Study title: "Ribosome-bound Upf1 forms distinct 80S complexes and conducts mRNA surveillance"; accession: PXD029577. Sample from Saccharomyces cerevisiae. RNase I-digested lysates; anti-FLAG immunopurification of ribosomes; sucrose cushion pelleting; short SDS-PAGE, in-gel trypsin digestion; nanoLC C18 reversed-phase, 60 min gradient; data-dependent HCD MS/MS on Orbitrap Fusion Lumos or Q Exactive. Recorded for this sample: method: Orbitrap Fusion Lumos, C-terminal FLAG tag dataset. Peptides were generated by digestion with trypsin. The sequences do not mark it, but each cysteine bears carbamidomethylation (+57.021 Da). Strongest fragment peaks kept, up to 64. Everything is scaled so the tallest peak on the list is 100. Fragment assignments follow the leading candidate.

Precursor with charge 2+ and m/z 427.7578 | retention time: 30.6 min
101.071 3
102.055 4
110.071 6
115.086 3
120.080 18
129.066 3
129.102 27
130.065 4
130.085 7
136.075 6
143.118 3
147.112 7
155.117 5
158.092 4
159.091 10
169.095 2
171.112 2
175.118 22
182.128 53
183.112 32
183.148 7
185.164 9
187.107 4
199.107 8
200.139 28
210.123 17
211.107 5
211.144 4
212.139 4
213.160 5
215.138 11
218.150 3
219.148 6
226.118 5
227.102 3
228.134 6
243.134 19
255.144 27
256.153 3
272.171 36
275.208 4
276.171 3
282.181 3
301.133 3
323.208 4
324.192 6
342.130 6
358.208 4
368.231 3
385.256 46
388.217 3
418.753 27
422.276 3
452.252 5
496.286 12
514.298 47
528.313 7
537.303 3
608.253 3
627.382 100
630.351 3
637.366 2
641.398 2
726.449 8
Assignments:
ion	m/z
a1	101.071
E immonium	102.055
y1-NH3	158.092
y1	175.118
int(IP-CO)	183.148
int(VL-CO)	185.164
a2	200.139
b2-H2O	210.123
b2-NH3	211.107
int(IP)	211.144
int(VL)	213.160
int(LE-CO)	215.138
b2	228.134
int(LE)	243.134
y2-NH3	255.144
y2	272.171
b3-H2O	323.208
b3-NH3	324.192
y3-NH3	368.231
y3	385.256
prec-H2O^2+	418.753
b4-H2O	452.252
y4-H2O	496.286
y4	514.298
y5	627.382
y6	726.449
Candidate sequences:
  QVLEIPR | 99%
Elemental formula: C38H67N11O11
Precursor mass error: -1.3 ppm
Matched intensity: 63%
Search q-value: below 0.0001
Source protein: Suppressor of glycerol defect protein 1 (SGD1, Q06132)
Species: Saccharomyces cerevisiae